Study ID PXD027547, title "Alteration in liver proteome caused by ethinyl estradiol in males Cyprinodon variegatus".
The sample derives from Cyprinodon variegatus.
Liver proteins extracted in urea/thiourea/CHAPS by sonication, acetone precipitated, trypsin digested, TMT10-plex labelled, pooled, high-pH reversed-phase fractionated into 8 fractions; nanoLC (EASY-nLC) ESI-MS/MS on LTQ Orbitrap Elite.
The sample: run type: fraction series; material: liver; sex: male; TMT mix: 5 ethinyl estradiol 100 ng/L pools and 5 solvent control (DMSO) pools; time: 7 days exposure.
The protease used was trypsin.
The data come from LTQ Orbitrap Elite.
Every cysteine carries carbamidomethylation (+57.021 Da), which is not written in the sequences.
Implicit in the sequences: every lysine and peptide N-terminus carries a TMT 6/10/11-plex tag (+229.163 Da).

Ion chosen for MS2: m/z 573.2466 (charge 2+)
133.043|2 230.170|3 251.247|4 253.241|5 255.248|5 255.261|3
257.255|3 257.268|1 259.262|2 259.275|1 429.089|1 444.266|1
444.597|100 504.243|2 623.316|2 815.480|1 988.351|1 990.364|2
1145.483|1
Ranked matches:
1. GCGFCCR (0.60)
Neutral mass: 1144.479 Da
Peak annotations: 133.04: imm C(cam), 230.17: intact tag, 504.24: b3, 1145.48: precursor